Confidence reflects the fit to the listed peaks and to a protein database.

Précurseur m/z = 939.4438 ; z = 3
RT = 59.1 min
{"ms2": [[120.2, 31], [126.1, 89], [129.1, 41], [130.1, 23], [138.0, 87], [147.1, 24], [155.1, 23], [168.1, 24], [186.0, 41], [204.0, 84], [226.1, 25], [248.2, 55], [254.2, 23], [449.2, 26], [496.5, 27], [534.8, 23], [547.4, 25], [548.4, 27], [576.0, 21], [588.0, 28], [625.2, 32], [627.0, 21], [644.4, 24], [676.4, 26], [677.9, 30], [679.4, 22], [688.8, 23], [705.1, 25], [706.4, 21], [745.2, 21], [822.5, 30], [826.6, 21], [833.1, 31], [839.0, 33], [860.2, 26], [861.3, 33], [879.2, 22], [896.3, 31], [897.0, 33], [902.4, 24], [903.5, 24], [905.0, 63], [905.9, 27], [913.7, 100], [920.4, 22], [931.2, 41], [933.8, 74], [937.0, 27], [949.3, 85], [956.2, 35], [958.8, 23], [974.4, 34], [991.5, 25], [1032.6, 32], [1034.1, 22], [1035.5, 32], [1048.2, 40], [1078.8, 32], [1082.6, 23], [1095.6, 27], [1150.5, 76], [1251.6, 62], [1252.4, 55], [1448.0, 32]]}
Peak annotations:
y1 +K	147.1
y2 +T	248.2
y9	1035.5
y10 +D	1150.5
y10(2+)	576.0
y11 +T	1251.6
y17(2+)	913.7
y18(2+) +A	949.3
y20(2+) +FL	1078.8
b8	920.4
b9 +A	991.5
b9(2+)	496.5
y1-H2O	129.1
b8-H2O	902.4
precursor-H2O(3+)	933.8
Imm-F	120.2
y11 M+1	1252.4
Likeliest peptide: LSENTDFLAPGVSSFTDSNQQ(deam)ESITK
Conf.: very weak, 30%
Also possible: LSENTDFLAPGVSSFTDSN(deam)QQESITK, very weak, 30%; LSENTDFLAPGVSSFTDSNQ(deam)QESITK, very weak, 15%; none of these, very weak, 25%

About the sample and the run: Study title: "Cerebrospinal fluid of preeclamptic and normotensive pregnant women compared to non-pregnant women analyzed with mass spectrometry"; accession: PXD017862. Material from Homo sapiens was analysed. The study asks whether pregnancy-related proteins in cerebrospinal fluid are associated with preeclampsia. CSF collected at spinal anesthesia from preeclamptic women, normotensive pregnant women and non-pregnant women was compared by label-free proteomics. Sample details: material: cerebrospinal fluid; clinical group: non-pregnant. Proteins were digested with trypsin. The measurements used Orbitrap Fusion Lumos as the mass spectrometer and HCD for fragmentation. Fragment m/z values are accurate only to about 0.5.